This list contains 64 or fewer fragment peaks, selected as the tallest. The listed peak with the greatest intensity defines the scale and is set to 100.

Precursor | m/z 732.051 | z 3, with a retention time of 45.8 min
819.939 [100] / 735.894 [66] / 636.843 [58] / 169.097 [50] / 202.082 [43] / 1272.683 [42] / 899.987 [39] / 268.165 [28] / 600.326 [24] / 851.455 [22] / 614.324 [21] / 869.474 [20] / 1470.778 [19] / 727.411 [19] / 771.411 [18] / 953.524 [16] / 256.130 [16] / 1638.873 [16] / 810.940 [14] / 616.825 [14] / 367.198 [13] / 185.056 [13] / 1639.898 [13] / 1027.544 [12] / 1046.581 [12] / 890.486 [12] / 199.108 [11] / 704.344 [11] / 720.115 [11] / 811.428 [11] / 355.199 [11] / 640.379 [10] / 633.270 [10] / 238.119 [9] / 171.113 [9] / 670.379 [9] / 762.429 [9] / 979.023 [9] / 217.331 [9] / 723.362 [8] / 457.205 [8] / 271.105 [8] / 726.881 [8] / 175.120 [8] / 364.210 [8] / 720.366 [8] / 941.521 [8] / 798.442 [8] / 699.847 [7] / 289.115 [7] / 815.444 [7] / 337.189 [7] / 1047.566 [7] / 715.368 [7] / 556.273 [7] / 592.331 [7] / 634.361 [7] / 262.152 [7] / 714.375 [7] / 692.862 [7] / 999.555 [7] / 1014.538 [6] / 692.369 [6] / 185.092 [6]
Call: NSSPAVPAPTPEGVQAVN(+0.98)TTKK
Match confidence: good
Mods: deamidation on N18; Chemical formula: C94H156N26O34; Calculated monoisotopic mass: 2193.1277 Da; Intensity explained: 64%; Cleavages seen: 11 of 21; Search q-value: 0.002; Protein's organism: Mus musculus; Order not fixed by the main ion series: N1-S2, P4-A5, P9-T10, P11-E12, G13-V14, A16-V17, N18-K22
Annotation:
819.939 [100] y16++ / 735.894 [66] y14++ / 636.843 [58] y12++ / 169.097 [50] int PA / 202.082 [43] b2 / 1272.683 [42] y12 / 899.987 [39] n/a / 268.165 [28] int PAV / 600.326 [24] n/a / 851.455 [22] n/a / 614.324 [21] n/a / 869.474 [20] y17++ / 1470.778 [19] y14 / 727.411 [19] n/a / 771.411 [18] y15++ / 953.524 [16] y19++ / 256.130 [16] int SPA / 1638.873 [16] y16 / 810.940 [14] y16-H2O++ / 616.825 [14] n/a / 367.198 [13] int PAPT / 185.056 [13] b2-NH3 / 1639.898 [13] n/a / 1027.544 [12] n/a / 1046.581 [12] y10 / 890.486 [12] y8 / 199.108 [11] int PT / 704.344 [11] n/a / 720.115 [11] n/a / 811.428 [11] y16-NH3++ / 355.199 [11] int SPAV / 640.379 [10] n/a / 633.270 [10] n/a / 238.119 [9] int SPA-H2O / 171.113 [9] int AV / 670.379 [9] n/a / 762.429 [9] y7 / 979.023 [9] n/a / 217.331 [9] n/a / 723.362 [8] n/a / 457.205 [8] b5 / 271.105 [8] b3-H2O / 726.881 [8] n/a / 175.120 [8] n/a / 364.210 [8] n/a / 720.366 [8] n/a / 941.521 [8] n/a / 798.442 [8] n/a / 699.847 [7] n/a / 289.115 [7] b3 / 815.444 [7] n/a / 337.189 [7] n/a / 1047.566 [7] n/a / 715.368 [7] n/a / 556.273 [7] b6 / 592.331 [7] y5 / 634.361 [7] n/a / 262.152 [7] n/a / 714.375 [7] n/a / 692.862 [7] n/a / 999.555 [7] n/a / 1014.538 [6] n/a / 692.369 [6] n/a / 185.092 [6] int SP

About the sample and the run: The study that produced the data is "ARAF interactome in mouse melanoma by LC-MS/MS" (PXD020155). Sampled organism(s): Mus musculus. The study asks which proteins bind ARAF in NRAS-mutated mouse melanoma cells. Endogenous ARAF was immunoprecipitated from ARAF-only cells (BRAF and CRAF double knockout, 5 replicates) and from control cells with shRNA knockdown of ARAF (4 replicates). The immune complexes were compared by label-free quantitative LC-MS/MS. Experimental condition: strain: NRAS-mutated mouse melanoma cells; material: cultured melanoma cells; medium: HAM F-12 with 10% fetal bovine serum; extract: anti-ARAF immunoprecipitation, on-bead tryptic digest. Digest: trypsin. The instrument in this experiment was Q Exactive HF-X; ions were fragmented by HCD.